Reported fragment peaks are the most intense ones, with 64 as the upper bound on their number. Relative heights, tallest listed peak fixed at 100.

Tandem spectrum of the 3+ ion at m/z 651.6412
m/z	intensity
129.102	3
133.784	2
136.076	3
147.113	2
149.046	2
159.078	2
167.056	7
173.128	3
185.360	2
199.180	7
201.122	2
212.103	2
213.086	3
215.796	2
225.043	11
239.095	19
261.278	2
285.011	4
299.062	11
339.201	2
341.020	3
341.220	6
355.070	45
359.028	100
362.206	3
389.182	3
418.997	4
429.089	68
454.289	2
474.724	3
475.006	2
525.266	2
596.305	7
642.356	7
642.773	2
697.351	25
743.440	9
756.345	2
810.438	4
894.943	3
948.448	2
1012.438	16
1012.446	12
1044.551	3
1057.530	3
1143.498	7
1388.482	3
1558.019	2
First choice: M[+15.9949]QLEHELDMLTAYQSK [very strong, 98%]
Theoretical neutral mass: 1951.9019 Da | Cleavages seen: 8 of 15 | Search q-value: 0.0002 | Measured neutral mass: 1951.902 Da | Order not shown by the fragments: M1-L3, E4-D8, Q14-S15
Annotated peaks: 129.102 y1-H2O, 136.076 immonium Y, 147.113 y1, 212.103 b2-CH4SO, 362.206 y3, 389.182 b3, 525.266 y4, 596.305 y5, 697.351 y6, 810.438 y7, 894.943 y15-NH3++, 948.448 b8-CH4SO, 1012.438 b8, 1143.498 b9

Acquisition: Species listed for the study: Spodoptera frugiperda and Trichoplusia ni. Sample conditions: strain: High Five; material: cells; extract: tryptic peptides, high pH reversed-phase prefractionated; method: MaxQuant Andromeda peak list, HCD FTMS. The digest was prepared with trypsin. Processing: isotope clusters collapsed and converted to charge 1; other peaks left as measured.